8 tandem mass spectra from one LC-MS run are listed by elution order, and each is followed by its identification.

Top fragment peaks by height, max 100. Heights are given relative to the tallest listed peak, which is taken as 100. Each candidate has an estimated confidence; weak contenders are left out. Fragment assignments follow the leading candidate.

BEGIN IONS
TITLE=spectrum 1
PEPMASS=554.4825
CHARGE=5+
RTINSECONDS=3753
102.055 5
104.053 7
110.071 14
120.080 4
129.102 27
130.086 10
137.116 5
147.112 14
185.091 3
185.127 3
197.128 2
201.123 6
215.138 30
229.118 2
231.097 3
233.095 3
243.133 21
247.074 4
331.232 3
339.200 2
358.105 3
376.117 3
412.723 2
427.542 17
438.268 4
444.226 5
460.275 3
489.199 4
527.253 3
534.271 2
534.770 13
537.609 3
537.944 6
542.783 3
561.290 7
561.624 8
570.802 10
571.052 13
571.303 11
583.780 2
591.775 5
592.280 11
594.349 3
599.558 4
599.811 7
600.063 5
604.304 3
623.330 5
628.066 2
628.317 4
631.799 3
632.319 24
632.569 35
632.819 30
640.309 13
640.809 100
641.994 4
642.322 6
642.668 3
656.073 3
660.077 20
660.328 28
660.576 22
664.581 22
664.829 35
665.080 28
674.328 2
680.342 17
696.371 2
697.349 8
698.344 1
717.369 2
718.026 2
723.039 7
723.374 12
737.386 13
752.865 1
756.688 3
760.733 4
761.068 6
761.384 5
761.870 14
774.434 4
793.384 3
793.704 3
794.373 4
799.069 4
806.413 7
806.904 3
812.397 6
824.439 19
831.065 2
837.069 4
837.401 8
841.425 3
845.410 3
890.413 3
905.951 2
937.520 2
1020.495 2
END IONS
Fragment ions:
102.055	immonium E
104.053	immonium M
110.071	immonium H
129.102	y1-H2O
130.086	y1-NH3
147.112	y1
215.138	a2
243.133	b2
331.232	y3
358.105	internal EMD-H2O
376.117	internal EMD
460.275	y4
489.199	b4
537.609	y14+++
537.944	y14+++ isotope
561.290	y15+++
561.624	y15+++ isotope
570.802	y10-H2O++
571.303	y10-NH3++
604.304	y16+++
623.330	y11++
680.342	y18+++
723.039	y19+++
723.374	y19+++ isotope
737.386	y13++
760.733	y20+++
761.068	y20+++ isotope
799.069	y21+++
837.069	b22+++
837.401	b22+++ isotope
845.410	b7
905.951	y16++
Leading candidate: LEMDLKDLEAHIDSANKNRDEAIK - 99%
PTMs: none
Precursor error: -1.8 ppm
Bond coverage: 15 of 23
From protein: Myosin-9 (MYH9, P35579)
Protein's organism: Homo sapiens

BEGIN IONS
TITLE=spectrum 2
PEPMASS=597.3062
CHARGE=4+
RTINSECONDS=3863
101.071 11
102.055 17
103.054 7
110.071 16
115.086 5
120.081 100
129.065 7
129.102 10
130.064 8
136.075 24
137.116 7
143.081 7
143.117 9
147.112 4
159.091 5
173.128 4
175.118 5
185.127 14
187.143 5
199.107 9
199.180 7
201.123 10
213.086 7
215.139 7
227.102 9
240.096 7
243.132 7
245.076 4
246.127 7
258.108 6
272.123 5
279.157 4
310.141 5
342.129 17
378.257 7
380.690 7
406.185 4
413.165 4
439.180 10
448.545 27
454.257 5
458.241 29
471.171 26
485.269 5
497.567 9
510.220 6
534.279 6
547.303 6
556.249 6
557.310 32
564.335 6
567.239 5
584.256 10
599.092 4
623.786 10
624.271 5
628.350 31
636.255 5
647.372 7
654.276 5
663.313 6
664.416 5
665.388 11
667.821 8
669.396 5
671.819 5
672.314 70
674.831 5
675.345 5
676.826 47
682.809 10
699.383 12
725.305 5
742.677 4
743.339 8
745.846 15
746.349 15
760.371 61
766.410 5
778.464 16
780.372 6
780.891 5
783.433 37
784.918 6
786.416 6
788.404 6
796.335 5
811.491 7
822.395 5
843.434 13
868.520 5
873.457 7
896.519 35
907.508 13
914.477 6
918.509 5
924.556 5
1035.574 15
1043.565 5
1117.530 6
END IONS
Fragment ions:
101.071	immonium Q
102.055	immonium E
120.081	immonium F
175.118	y1
342.129	internal PED
380.690	y6++
406.185	y3
448.545	y11+++
471.171	internal PEDE
485.269	b4
497.567	y12+++
534.279	y4
584.256	internal PEDEI
623.786	y10++
669.396	b6
672.314	y11++
745.846	y12++
746.349	y12++ isotope
760.371	y6
766.410	b8-NH3
783.433	b8
868.520	a9
873.457	y7
896.519	b9
1117.530	y9
Leading candidate: KLQDLAGGIFPEDEIPEKAC(cam)R - 99%
PTMs: carbamidomethylation on C20
Precursor error: -1.7 ppm
Bond coverage: 12 of 20
From protein: Ribosomal RNA processing protein 1 homolog A (RRP1, P56182)
Protein's organism: Homo sapiens

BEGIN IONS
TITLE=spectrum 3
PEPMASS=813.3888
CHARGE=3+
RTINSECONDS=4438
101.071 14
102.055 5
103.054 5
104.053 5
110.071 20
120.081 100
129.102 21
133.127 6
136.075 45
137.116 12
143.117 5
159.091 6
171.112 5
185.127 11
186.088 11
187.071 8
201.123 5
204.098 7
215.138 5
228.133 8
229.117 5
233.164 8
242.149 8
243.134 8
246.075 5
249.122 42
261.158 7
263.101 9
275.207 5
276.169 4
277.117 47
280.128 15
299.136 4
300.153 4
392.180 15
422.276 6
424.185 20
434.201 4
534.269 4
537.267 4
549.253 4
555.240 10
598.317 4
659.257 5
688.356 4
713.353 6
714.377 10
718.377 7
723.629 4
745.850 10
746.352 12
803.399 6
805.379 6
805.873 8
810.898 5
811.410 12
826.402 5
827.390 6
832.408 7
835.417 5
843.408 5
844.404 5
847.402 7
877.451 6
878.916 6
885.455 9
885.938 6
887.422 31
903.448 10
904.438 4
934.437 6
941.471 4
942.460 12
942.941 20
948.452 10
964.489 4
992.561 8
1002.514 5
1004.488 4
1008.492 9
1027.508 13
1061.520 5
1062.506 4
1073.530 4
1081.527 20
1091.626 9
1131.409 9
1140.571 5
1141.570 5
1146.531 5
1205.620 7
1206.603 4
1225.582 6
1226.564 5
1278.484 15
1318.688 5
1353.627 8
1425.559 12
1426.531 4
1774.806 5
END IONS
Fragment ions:
101.071	immonium Q
102.055	immonium E
110.071	immonium H
120.081	immonium F
129.102	y1-H2O
136.075	immonium Y
159.091	immonium W
186.088	internal NA
233.164	internal FL-CO
242.149	internal LQ
249.122	a2
261.158	internal FL
275.207	y2
276.169	internal FK
277.117	b2
422.276	y3
424.185	b3
537.267	b4
549.253	internal QPWH
714.377	y5
745.850	b11++
746.352	b11++ isotope
877.451	y6
878.916	y13-NH3++
887.422	y13++
942.460	y14-H2O++
942.941	y14-NH3++
948.452	b7
1062.506	y8
1081.527	y16++
1146.531	b17++
1225.582	y9
1353.627	y10
Leading candidate: FEFLQPWHQYNAYYEFKK - 99%
PTMs: none
Precursor error: -3.5 ppm
Bond coverage: 14 of 17
From protein: Splicing factor, suppressor of white-apricot homolog (SFSWAP, Q12872)
Protein's organism: Homo sapiens

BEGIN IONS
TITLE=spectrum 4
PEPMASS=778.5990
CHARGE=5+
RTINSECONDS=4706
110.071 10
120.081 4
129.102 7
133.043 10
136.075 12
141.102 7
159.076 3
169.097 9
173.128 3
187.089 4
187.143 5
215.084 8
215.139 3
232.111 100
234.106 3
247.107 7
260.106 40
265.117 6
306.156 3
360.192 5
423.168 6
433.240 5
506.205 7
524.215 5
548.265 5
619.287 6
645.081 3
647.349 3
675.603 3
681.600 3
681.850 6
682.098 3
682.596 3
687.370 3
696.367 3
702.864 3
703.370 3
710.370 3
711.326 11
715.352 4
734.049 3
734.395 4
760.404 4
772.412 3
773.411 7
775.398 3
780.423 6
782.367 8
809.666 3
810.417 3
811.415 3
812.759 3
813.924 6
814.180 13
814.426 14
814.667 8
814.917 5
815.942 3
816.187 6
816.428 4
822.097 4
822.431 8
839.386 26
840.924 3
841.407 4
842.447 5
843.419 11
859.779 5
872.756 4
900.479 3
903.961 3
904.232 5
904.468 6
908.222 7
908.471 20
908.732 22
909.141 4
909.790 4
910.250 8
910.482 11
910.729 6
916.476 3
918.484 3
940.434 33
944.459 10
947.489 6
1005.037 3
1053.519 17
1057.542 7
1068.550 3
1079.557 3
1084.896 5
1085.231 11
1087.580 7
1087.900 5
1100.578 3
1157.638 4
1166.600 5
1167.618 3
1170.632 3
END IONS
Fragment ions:
110.071	immonium H
120.081	immonium F
129.102	y1-H2O
133.043	a1
136.075	immonium Y
141.102	internal PA-CO
159.076	internal TG
169.097	internal PA
187.143	internal TI-CO
215.139	internal TI
232.111	a2
247.107	internal YT-H2O
260.106	b2
265.117	internal YT
306.156	internal PAH
423.168	b3
433.240	y4
506.205	b4-H2O
524.215	b4
548.265	y5
619.287	b5-H2O
711.326	y6
782.367	y7
839.386	y8
916.476	y17++
940.434	y9
1053.519	y10
1084.896	y30+++
1085.231	y30+++ isotope
1166.600	y11
Leading candidate: C(cam)VYTIPAHQNLVTGVKFEPIHGNFLLTGAYDNTAK - 90%
PTMs: carbamidomethylation on C1
Precursor error: -2.1 ppm
Bond coverage: 13 of 34
From protein: U4/U6 small nuclear ribonucleoprotein Prp4 (PRPF4, O43172)
Protein's organism: Homo sapiens

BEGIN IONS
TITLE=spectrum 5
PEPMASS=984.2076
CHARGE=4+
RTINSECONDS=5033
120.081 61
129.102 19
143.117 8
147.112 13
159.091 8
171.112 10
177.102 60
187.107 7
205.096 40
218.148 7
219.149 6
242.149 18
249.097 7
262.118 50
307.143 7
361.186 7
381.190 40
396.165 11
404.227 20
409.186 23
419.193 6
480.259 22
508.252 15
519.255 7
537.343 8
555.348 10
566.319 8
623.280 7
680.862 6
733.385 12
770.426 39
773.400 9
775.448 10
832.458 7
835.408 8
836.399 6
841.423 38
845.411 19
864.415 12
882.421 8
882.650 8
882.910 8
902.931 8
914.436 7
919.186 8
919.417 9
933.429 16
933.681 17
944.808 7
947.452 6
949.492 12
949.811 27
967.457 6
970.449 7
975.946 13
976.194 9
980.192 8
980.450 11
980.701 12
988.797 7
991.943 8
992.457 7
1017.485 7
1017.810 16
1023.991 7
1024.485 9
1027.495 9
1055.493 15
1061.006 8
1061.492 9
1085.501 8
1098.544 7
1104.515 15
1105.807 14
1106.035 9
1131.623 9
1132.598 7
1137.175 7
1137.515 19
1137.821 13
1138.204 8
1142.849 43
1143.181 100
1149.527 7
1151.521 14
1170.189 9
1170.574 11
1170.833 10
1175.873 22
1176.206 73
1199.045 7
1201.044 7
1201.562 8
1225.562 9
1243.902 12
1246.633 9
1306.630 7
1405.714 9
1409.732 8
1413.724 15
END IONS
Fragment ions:
120.081	immonium F
129.102	y1-H2O
147.112	y1
159.091	immonium W
177.102	a2
205.096	b2
218.148	y2
262.118	b3
381.190	a4
404.227	y3
409.186	b4
419.193	internal GFVD
480.259	a5
508.252	b5
519.255	y4
566.319	y10++
623.280	b6
733.385	y6
773.400	y14++
832.458	y7
1017.485	y28+++
1055.493	y29+++
1061.006	y19++
1104.515	y30+++
1131.623	y10
1137.515	b21++
1142.849	y31+++
1143.181	y31+++ isotope
1175.873	y32+++
1176.206	y32+++ isotope
1243.902	y34+++
1246.633	y11
Leading candidate: GFGFVDFNSEEDAKAAKEAMEDGEIDGNKVTLDWAK - 99%
PTMs: none
Precursor error: -1.0 ppm
Bond coverage: 18 of 35
From protein: Nucleolin (NCL, P19338)
Protein's organism: Homo sapiens

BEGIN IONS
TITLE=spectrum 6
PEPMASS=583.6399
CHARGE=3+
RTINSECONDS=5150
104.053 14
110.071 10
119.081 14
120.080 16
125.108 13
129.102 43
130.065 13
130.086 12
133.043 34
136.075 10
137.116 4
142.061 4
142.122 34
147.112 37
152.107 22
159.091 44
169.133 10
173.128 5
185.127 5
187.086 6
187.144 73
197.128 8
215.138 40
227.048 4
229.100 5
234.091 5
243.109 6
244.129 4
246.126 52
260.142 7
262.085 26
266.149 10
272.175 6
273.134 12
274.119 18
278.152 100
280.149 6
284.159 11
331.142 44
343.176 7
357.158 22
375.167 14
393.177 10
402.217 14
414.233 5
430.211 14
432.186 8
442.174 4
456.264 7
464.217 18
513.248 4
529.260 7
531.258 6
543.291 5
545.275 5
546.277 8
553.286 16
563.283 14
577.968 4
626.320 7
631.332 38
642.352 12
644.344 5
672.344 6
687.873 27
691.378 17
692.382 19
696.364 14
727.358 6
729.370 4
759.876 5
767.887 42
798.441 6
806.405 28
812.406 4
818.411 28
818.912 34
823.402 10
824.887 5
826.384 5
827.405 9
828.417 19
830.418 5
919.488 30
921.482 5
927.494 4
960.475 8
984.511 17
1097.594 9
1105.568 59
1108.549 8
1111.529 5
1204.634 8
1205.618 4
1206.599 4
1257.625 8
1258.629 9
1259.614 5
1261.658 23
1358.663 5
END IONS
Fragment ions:
104.053	immonium M
129.102	y1-H2O
130.086	y1-NH3
133.043	immonium C(cam)
147.112	y1
159.091	immonium W
187.144	a2
197.128	b2-H2O
215.138	b2
234.091	internal TC(cam)-CO
244.129	internal DK
246.126	internal C(cam)L-CO
260.142	y2-H2O
262.085	internal TC(cam)
274.119	internal C(cam)L
278.152	y2
331.142	internal C(cam)LG
343.176	internal GVW
357.158	b3-H2O
375.167	b3
393.177	y3
414.233	internal DKVA
430.211	internal C(cam)LGV
432.186	internal TC(cam)LG
464.217	y4
543.291	internal WLDK
545.275	b5
553.286	y9++
563.283	y5
577.968	p-NH3+++
631.332	y11++
644.344	b6
687.873	y12++
691.378	y6
767.887	y13++
806.405	y7
812.406	b7-H2O
818.411	y14++
818.912	y14++ isotope
830.418	b7
919.488	y8
1105.568	y9
1204.634	y10
1261.658	y11
Leading candidate: LTC(cam)LGVWLDKVADMK - 99%
PTMs: carbamidomethylation on C3
Precursor error: -1.3 ppm
Bond coverage: 14 of 14
From protein: p21-activated protein kinase-interacting protein 1 (PAK1IP1, Q9NWT1)
Protein's organism: Homo sapiens

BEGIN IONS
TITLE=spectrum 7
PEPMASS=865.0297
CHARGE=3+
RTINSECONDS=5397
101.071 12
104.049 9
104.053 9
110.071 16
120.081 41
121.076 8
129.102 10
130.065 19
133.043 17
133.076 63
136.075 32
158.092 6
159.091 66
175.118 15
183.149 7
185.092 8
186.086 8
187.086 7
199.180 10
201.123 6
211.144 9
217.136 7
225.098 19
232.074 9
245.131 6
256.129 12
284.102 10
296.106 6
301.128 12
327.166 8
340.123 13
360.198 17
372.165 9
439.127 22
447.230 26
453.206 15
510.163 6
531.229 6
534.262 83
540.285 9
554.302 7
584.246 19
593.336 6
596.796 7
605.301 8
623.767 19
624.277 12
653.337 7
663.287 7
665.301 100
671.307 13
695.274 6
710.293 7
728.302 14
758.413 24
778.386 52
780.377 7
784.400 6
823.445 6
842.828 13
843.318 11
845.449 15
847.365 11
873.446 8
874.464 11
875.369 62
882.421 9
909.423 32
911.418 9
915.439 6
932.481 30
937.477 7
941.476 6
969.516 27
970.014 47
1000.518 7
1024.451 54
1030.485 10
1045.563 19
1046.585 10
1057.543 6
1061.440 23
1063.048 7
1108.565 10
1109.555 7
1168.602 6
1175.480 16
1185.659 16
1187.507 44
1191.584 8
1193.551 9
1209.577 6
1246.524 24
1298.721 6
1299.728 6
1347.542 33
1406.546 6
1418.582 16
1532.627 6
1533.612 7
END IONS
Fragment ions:
101.071	immonium Q
104.049	b2-H2O++
104.053	immonium M
110.071	immonium H
120.081	immonium F
133.043	immonium C(cam)
136.075	immonium Y
158.092	y1-NH3
159.091	immonium W
175.118	y1
186.086	internal NA
217.136	internal LM-CO
225.098	b2
232.074	internal AC(cam)
245.131	internal LM
301.128	internal WN
340.123	b3
360.198	y3
372.165	internal WNA
439.127	internal C(cam)YD
447.230	y4
453.206	b4
510.163	internal AC(cam)YD
531.229	b9++
534.262	y5
584.246	b5
623.767	b11++
665.301	y6
695.274	b12-NH3++
710.293	b7-H2O
728.302	b7
778.386	y7
842.828	b14++
875.369	b8
909.423	y8
1024.451	y9
1061.440	b9
1175.480	b10
1187.507	y10
1246.524	b11
1347.542	y11
1406.546	b12
1418.582	y12
1532.627	y13
Leading candidate: SHDLMSGFWNAC(cam)YDMLMSSGQR - 99%
PTMs: carbamidomethylation on C12
Precursor error: +0.7 ppm
Bond coverage: 18 of 21
From protein: Neurobeachin-like protein 2 (NBEAL2, Q6ZNJ1)
Protein's organism: Homo sapiens

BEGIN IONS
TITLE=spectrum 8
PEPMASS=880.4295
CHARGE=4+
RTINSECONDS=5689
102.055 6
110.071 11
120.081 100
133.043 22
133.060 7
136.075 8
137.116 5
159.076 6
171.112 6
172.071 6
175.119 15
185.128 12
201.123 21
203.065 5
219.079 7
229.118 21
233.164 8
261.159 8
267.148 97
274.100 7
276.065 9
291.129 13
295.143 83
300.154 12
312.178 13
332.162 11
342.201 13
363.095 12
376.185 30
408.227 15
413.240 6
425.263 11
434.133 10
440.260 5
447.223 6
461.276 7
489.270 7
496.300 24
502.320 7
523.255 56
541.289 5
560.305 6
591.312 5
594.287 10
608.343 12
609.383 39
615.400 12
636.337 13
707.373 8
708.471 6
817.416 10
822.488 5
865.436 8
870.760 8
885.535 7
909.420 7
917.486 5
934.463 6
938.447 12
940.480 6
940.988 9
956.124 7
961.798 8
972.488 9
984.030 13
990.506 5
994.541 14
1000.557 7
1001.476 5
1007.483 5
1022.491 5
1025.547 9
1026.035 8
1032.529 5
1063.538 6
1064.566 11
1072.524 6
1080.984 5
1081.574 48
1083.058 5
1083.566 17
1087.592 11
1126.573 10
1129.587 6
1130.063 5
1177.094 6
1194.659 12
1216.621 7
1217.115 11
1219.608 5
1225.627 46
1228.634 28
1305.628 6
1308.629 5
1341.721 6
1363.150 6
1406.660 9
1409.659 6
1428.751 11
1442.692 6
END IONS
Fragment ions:
110.071	immonium H
120.081	immonium F
133.043	immonium C(cam)
159.076	internal AS
171.112	internal AV
172.071	internal GN
175.119	y1
185.128	internal IA
201.123	internal SL
203.065	internal SD
229.118	internal LD
233.164	internal FL-CO
261.159	internal FL
267.148	a2
274.100	internal ASD
276.065	internal DC(cam)
295.143	b2
300.154	internal DIA
312.178	y2
342.201	internal LDI
363.095	internal SDC(cam)
376.185	internal FLD
408.227	b3
413.240	internal LDIA
425.263	y3
434.133	internal ASDC(cam)
440.260	y8++
461.276	internal LSFI
489.270	internal FLDI
496.300	y4
523.255	b4
541.289	y10++
608.343	a5
609.383	y5
636.337	b5
707.373	b6
817.416	y23+++
822.488	y7
870.760	y24+++
940.480	y17++
940.988	y17++ isotope
961.798	y27+++
994.541	y9
1025.547	y19++
1080.984	b20-NH3++
1081.574	y10
1083.058	y20++
1126.573	y21++
1177.094	y22++
1194.659	y11
1216.621	y23-H2O++
1217.115	y23-NH3++
1225.627	y23++
1305.628	y24++
1341.721	y12
1363.150	y25++
1406.660	y26++
1428.751	y13
Leading candidate: FFLDIASDC(cam)PTSDAVNHSLSFISDGNVLALHR - 99%
PTMs: carbamidomethylation on C9
Precursor error: -1.3 ppm
Bond coverage: 25 of 31
From protein: Neurofibromin (NF1, P21359)
Protein's organism: Homo sapiens

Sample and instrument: Origin (species): Homo sapiens. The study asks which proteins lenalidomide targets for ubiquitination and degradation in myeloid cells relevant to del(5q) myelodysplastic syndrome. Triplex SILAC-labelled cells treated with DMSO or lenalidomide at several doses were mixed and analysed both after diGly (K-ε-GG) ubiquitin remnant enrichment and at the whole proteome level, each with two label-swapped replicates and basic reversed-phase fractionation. Recorded for this sample: extract: whole proteome; method: triplex SILAC (light/medium/heavy), basic reversed-phase fractionation, Q Exactive; silac mix: light lenalidomide 1 uM, medium lenalidomide 10 uM, heavy DMSO; fraction: 06. Proteins were proteolysed with trypsin. Peptide fragmentation: HCD.